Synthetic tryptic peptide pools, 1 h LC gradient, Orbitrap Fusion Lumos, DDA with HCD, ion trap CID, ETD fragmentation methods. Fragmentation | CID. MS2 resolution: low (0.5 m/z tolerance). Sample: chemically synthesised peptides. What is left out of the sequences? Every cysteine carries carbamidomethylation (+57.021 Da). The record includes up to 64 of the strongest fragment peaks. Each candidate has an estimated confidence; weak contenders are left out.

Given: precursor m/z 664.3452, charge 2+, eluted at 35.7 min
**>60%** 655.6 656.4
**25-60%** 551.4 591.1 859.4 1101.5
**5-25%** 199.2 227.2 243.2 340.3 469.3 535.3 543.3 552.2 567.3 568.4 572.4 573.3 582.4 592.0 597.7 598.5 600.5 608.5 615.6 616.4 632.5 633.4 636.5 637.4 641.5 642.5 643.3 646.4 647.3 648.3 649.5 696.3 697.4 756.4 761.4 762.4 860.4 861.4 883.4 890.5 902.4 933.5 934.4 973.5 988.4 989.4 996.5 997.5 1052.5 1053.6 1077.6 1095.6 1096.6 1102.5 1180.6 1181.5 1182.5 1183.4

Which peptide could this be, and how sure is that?
LLLEYEKYQE - secure

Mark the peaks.
199.2 -> a2, 227.2 -> b2, 340.3 -> b3, 469.3 -> b4, 551.4 -> y8++, 567.3 -> y4, 591.1 -> b9++, 632.5 -> b5, 633.4 -> b5 13C, 655.6 -> precursor-H2O++, 696.3 -> y5, 697.4 -> y5 13C, 761.4 -> b6, 762.4 -> b6 13C, 859.4 -> y6, 860.4 -> y6 13C, 988.4 -> y7, 989.4 -> y7 13C, 1052.5 -> b8, 1053.6 -> b8 13C, 1101.5 -> y8, 1102.5 -> y8 13C, 1180.6 -> b9, 1181.5 -> b9 13C

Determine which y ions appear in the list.
y4, y5, y6, y7 and y8.

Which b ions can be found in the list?
b2, b3, b4, b5, b6, b8 and b9.